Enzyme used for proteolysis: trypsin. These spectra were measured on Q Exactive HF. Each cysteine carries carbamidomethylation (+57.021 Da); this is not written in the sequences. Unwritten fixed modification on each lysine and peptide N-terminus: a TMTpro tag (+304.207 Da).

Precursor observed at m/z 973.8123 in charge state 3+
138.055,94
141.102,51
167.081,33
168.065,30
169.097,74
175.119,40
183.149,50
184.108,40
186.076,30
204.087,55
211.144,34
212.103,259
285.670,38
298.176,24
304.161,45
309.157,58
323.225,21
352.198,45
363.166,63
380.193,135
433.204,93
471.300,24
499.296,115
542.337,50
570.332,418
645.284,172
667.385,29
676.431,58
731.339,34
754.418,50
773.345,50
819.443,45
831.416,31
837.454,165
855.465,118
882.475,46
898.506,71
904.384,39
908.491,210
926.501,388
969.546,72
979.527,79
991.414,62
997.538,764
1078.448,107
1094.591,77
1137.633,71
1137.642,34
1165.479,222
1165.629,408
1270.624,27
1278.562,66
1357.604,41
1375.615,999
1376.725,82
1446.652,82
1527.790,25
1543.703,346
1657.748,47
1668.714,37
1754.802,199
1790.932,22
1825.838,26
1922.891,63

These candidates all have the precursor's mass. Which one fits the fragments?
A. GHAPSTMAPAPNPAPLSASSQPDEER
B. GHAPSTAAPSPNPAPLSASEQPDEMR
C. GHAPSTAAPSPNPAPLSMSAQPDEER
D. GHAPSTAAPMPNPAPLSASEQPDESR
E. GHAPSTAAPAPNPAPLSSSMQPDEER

GHAPSTAAPAPNPAPLSSSMQPDEER (E).

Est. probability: 99%
What each peak is:
int AP-CO	141.102
int AP	169.097
y1	175.119
int PL-CO	183.149
int PN-CO	184.108
int PL	211.144
int PN	212.103
b3++	285.670
int PLS	298.176
y2	304.161
int PNP	309.157
int PAPN	380.193
y3	433.204
a2	471.300
b2	499.296
a3	542.337
b3	570.332
y5	645.284
b4	667.385
b5	754.418
y6	773.345
b6-H2O	837.454
b6	855.465
a7	898.506
y7	904.384
b7-H2O	908.491
b7	926.501
a8	969.546
b8-H2O	979.527
y8	991.414
b8	997.538
y9	1078.448
b9	1094.591
a10	1137.633
y10	1165.479
b10	1165.629
y11	1278.562
y12-H2O	1357.604
y12	1375.615
b12	1376.725
y13	1446.652
b14-NH3	1527.790
y14	1543.703
y15	1657.748
y16	1754.802
y17	1825.838
y18	1922.891